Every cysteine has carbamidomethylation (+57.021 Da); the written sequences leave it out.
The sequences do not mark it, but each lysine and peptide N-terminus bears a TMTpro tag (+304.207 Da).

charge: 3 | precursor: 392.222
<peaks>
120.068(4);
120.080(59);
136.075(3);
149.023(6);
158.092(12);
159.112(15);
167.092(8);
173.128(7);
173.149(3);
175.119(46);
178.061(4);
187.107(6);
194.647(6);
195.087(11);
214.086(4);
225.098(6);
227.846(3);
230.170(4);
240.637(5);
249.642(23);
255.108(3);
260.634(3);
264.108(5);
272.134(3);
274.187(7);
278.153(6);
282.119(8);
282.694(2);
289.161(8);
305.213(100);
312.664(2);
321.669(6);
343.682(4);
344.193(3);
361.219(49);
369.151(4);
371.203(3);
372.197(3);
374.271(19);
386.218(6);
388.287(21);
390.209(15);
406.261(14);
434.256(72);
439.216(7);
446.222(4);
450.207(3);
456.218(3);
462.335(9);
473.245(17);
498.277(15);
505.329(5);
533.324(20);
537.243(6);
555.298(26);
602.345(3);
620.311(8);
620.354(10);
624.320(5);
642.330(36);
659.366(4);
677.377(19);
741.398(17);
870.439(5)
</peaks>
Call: EVSGHSVR
Probability: 0.99
Other contenders: nothing close
Share of listed intensity explained: 70% | Bonds covered: 7 of 7 | From protein: SAFB-like transcription modulator (SLTM, Q9NWH9) | Location: 907-914 | Measured neutral mass: 1173.644 Da | Order taken from the database: none
Annotated peaks:
  158.092 y1-NH3
  159.112 int. VS-CO
  167.092 int. GH-CO
  175.119 y1
  187.107 int. VS
  195.087 int. GH
  225.098 int. HS
  240.637 y4-H2O 2+
  249.642 y4 2+
  264.108 int. SGH-H2O
  274.187 y2
  278.153 y5 2+
  282.119 int. SGH
  305.213 tag ion
  312.664 y6-H2O 2+
  321.669 y6 2+
  344.193 y3-NH3
  361.219 y3
  369.151 int. SGHS
  371.203 y7 2+
  386.218 precursor-H2O 3+
  406.261 a1
  434.256 b1
  498.277 y4
  505.329 a2
  533.324 b2
  555.298 y5
  602.345 b3-H2O
  620.354 b3
  624.320 y6-H2O
  642.330 y6
  659.366 b4-H2O
  677.377 b4
  741.398 y7

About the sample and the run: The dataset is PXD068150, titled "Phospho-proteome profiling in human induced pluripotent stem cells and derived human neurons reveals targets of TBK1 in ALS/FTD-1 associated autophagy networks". Organism(s): Homo sapiens. Recorded for this sample: method: TMTpro 18-plex, Orbitrap HCD MS2. Digested with trypsin. Which fragmentation method? HCD.